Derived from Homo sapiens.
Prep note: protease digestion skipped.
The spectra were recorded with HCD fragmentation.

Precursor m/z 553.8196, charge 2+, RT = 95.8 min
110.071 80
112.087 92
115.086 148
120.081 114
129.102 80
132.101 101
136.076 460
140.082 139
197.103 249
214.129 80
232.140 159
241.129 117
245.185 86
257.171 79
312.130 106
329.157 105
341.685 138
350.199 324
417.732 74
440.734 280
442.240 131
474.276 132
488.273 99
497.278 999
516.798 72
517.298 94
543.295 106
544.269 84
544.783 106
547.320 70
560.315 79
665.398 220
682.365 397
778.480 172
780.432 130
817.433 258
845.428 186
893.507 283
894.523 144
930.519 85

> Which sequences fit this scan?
{"GRDITRYLI": 0.99}

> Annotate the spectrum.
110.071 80 ?
112.087 92 R-17 immonium
115.086 148 ?
120.081 114 ?
129.102 80 ?
132.101 101 y1
136.076 460 Y immonium
140.082 139 ?
197.103 249 b2-17
214.129 80 b2
232.140 159 ?
241.129 117 ?
245.185 86 y2
257.171 79 ?
312.130 106 b3-17
329.157 105 b3
341.685 138 b6-17(2+)
350.199 324 b6(2+)
417.732 74 ?
440.734 280 ?
442.240 131 b4
474.276 132 ?
488.273 99 b8(2+)
497.278 999 ?
516.798 72 y8-17(2+)
517.298 94 ?
543.295 106 ?
544.269 84 ?
544.783 106 ?
547.320 70 y4-17
560.315 79 ?
665.398 220 y5
682.365 397 b6-17
778.480 172 y6
780.432 130 ?
817.433 258 ?
845.428 186 b7-17
893.507 283 y7
894.523 144 ?
930.519 85 ?

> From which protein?
Actin-related protein 2 (ACTR2, P61160), residues 186 to 194.

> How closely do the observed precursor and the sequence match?
The theoretical value, m/z 553.8195, yields a relative error of +0.2 ppm.